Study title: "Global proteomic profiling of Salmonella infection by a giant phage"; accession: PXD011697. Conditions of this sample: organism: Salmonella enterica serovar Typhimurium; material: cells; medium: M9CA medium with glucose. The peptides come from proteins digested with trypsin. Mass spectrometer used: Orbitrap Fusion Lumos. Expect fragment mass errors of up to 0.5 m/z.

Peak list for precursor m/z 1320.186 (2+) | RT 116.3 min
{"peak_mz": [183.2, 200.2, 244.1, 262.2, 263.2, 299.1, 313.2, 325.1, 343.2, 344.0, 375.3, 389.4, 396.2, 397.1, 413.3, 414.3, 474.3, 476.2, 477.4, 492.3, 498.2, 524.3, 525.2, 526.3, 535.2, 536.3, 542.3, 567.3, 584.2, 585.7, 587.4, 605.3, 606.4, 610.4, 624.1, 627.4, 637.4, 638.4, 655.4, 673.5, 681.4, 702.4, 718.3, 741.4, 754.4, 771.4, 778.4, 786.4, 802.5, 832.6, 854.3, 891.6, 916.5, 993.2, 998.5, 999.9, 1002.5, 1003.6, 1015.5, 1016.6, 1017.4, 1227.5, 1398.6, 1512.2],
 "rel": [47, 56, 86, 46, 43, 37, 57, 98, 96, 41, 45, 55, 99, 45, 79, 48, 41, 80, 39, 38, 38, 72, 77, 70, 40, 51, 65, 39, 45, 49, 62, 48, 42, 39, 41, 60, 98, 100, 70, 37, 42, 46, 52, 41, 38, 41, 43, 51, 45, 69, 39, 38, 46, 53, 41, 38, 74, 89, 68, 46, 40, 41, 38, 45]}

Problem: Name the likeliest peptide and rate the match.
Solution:
* ENVAQLFNVLLGDSHGLNIETLDK: 0.99

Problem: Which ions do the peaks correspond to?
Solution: 262.2 is y2 | 375.3 is y3 | 476.2 is y4 | 605.3 is y5 | 718.3 is y6 | 1002.5 is y9 | 1398.6 is y13 | 993.2 is y18 2+ | 244.1 is b2 | 343.2 is b3 | 542.3 is b5 | 655.4 is b6 | 802.5 is b7 | 916.5 is b8 | 1015.5 is b9 | 325.1 is b3-H2O | 396.2 is b4-H2O | 998.5 is b9-NH3 | 1016.6 is b9 isotope

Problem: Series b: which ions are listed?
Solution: b2, b3, b5, b6, b7, b8 and b9.

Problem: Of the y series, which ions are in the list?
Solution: y2, y3, y4, y5, y6, y9, y13 and y18.

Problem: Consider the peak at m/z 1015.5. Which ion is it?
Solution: m/z 1015.5 represents b9, namely the first 9 residues (ENVAQLFNV), charge 1+.

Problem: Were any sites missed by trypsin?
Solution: No.